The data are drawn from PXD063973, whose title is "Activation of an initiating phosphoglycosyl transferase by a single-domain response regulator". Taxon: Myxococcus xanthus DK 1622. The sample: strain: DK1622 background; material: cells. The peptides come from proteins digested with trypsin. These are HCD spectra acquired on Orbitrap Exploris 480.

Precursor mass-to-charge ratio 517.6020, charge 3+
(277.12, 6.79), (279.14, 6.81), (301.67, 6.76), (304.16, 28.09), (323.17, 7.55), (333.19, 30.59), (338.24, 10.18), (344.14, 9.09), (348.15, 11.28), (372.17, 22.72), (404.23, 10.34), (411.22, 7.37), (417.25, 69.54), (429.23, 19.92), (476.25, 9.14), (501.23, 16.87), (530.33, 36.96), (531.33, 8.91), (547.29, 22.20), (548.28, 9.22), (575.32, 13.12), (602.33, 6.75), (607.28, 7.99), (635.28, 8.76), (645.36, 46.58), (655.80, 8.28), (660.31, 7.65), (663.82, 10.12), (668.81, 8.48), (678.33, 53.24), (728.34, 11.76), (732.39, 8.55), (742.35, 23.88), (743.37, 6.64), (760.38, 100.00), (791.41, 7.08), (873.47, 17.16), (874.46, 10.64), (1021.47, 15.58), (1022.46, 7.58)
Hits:
1. AKFEAMIDDLIER (confidence 0.99)
Molecular formula: C68H111N17O22S
Calculated monoisotopic mass: 1549.7810 Da
Matched intensity: 58%
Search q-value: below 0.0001
Observed mass: 1549.784 Da
Annotation:
(277.12, 6.79) ?, (279.14, 6.81) ?, (301.67, 6.76) ?, (304.16, 28.09) y2+, (323.17, 7.55) ?, (333.19, 30.59) ?, (338.24, 10.18) ?, (344.14, 9.09) int. IDD, (348.15, 11.28) int. FEA, (372.17, 22.72) ?, (404.23, 10.34) ?, (411.22, 7.37) ?, (417.25, 69.54) y3+, (429.23, 19.92) ?, (476.25, 9.14) b4+, (501.23, 16.87) ?, (530.33, 36.96) y4+, (531.33, 8.91) ?, (547.29, 22.20) b5+, (548.28, 9.22) ?, (575.32, 13.12) ?, (602.33, 6.75) ?, (607.28, 7.99) ?, (635.28, 8.76) ?, (645.36, 46.58) y5+, (655.80, 8.28) ?, (660.31, 7.65) ?, (663.82, 10.12) ?, (668.81, 8.48) ?, (678.33, 53.24) b6+, (728.34, 11.76) ?, (732.39, 8.55) ?, (742.35, 23.88) ?, (743.37, 6.64) ?, (760.38, 100.00) y6+, (791.41, 7.08) b7+, (873.47, 17.16) y7+, (874.46, 10.64) ?, (1021.47, 15.58) b9+, (1022.46, 7.58) ?